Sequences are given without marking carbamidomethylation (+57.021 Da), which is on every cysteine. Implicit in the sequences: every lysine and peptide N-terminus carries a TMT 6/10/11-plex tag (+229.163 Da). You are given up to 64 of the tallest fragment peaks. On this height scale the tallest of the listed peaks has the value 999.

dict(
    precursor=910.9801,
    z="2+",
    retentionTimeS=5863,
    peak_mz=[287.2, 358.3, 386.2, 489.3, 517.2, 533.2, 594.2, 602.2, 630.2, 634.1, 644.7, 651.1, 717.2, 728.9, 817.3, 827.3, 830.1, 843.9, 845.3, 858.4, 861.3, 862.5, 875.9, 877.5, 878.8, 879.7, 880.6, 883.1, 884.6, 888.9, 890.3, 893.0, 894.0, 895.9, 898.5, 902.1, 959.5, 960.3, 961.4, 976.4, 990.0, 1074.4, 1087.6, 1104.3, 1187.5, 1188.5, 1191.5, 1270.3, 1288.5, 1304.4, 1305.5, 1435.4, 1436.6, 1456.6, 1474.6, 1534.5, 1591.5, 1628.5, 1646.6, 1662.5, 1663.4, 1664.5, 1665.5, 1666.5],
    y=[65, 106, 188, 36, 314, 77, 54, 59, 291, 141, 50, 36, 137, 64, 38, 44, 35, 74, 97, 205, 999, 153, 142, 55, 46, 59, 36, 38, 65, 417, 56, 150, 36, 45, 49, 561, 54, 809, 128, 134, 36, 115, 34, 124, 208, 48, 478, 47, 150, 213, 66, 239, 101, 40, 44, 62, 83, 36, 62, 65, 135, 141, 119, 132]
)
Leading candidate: GVMLSQDNITWTAR
Confidence: 99%
Elemental formula: C76[13C]4H130N21[15N]O24S | Theoretical neutral mass: 1819.9454 Da | Mass error: +0.2 ppm | Explained intensity: 68% | Bonds covered: 12 of 13 | Taxon: Mus musculus | Residues the ladder does not order: T12-A13
Peak identities:
533.2,y4+
634.1,y5+
861.3,y7+
976.4,y8+
1104.3,y9+
1191.5,y10+
1304.4,y11+
1435.4,y12+
1534.5,y13+
287.2,b1+
386.2,b2+
517.2,b3+
630.2,b4+
717.2,b5+
845.3,b6+
960.3,b7+
1074.4,b8+
1187.5,b9+
1288.5,b10+
1474.6,b11+
1646.6,b13+
827.3,b6-H2O+
1456.6,b11-H2O+
602.2,a4+
817.3,a6+
902.1,parent-H2O++
961.4,b7+ 13C
1188.5,b9+ 13C
1305.5,y11+ 13C
1436.6,y12+ 13C

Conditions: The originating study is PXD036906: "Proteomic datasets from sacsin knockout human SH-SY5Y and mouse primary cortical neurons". Material from Mus musculus was analysed. Enzyme used for proteolysis: trypsin. Peptides were fragmented with CID. MS2 resolution: low (0.5 m/z tolerance).